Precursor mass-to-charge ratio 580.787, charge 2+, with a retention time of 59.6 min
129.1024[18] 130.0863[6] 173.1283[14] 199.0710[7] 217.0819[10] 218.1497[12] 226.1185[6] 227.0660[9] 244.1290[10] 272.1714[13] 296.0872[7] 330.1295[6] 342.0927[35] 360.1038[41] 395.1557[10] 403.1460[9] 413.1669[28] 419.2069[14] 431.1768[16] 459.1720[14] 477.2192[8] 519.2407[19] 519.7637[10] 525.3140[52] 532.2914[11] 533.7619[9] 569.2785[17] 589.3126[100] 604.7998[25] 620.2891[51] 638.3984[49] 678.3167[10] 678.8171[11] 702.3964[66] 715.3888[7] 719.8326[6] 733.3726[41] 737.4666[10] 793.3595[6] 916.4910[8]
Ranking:
#1 EDDVIGIM(ox)PR | near certain
Elemental formula: C48H81N13O18S; Calculated mass: 1159.5543 Da; Bonds covered: 7 of 9; Protein's organism: Chlamydomonas reinhardtii; Precursor neutral mass: 1159.559 Da; Residues whose order the peaks leave open: E1-D2, P9-R10
Ion assignments:
129.1024[18](?) 130.0863[6](?) 173.1283[14](?) 199.0710[7](?) 217.0819[10](a2) 218.1497[12](?) 226.1185[6](?) 227.0660[9](b2-H2O) 244.1290[10](?) 272.1714[13](y2) 296.0872[7](?) 330.1295[6](int DDV) 342.0927[35](b3-H2O) 360.1038[41](b3) 395.1557[10](?) 403.1460[9](?) 413.1669[28](?) 419.2069[14](y3) 431.1768[16](a4) 459.1720[14](b4) 477.2192[8](?) 519.2407[19](?) 519.7637[10](?) 525.3140[52](y5-CH4SO) 532.2914[11](y4) 533.7619[9](?) 569.2785[17](?) 589.3126[100](y5) 604.7998[25](?) 620.2891[51](?) 638.3984[49](y6-CH4SO) 678.3167[10](?) 678.8171[11](?) 702.3964[66](y6) 715.3888[7](?) 719.8326[6](?) 733.3726[41](?) 737.4666[10](y7-CH4SO) 793.3595[6](?) 916.4910[8](y8)

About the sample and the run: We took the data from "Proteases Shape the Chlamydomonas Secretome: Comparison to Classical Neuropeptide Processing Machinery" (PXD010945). Sampled organism(s): Chlamydomonas reinhardtii. The sample: material: soluble secretome of mating gametes; extract: SDS-PAGE gel slice, tryptic digest. Digestion: trypsin. The data come from Orbitrap Fusion.